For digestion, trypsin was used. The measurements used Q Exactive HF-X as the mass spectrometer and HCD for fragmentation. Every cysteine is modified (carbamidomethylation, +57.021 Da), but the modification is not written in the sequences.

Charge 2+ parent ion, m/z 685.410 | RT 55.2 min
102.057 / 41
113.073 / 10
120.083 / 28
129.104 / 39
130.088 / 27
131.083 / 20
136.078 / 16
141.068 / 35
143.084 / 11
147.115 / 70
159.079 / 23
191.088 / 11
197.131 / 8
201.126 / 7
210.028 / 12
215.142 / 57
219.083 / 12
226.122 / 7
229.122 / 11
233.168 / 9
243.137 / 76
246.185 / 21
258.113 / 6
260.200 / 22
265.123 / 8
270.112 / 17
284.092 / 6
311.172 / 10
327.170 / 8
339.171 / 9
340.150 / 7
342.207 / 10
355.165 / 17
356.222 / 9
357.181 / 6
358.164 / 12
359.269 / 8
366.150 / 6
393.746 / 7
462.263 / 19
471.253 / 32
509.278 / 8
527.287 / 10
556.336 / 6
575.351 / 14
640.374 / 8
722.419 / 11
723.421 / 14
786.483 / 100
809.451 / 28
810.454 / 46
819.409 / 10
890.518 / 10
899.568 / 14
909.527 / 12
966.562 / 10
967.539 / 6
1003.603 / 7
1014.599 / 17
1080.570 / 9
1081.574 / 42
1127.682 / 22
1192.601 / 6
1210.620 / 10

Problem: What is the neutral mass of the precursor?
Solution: The neutral mass is 1368.805 Da, from (m/z − 1.00728) × 2.

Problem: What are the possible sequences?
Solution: LELDIPQTSIIK
Confidence: 99%
Alternatives: nothing close

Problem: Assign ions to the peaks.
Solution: 786.483 = y7; 243.137 = b2; 147.115 = y1; 215.142 = a2; 102.057 = imm(E); 129.104 = y1-H2O; 471.253 = b4; 809.451 = b7; 130.088 = y1-NH3; 1127.682 = y10; 260.200 = y2; 1014.599 = y9; 899.568 = y8; 358.164 = int(ELD); 229.122 = int(LD); 342.207 = int(LDI); 527.287 = int(PQTSI); 356.222 = b3; 640.374 = int(PQTSII); 327.170 = int(PQT); 226.122 = int(PQ); 393.746 = y7++; 201.126 = int(SI)

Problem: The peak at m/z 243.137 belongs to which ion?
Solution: For m/z 243.137, the assignment is b2: the first 2 residues (LE), charge 1+.

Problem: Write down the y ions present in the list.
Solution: y1, y2, y7, y8, y9 and y10.

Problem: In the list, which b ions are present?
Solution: b2, b3, b4 and b7.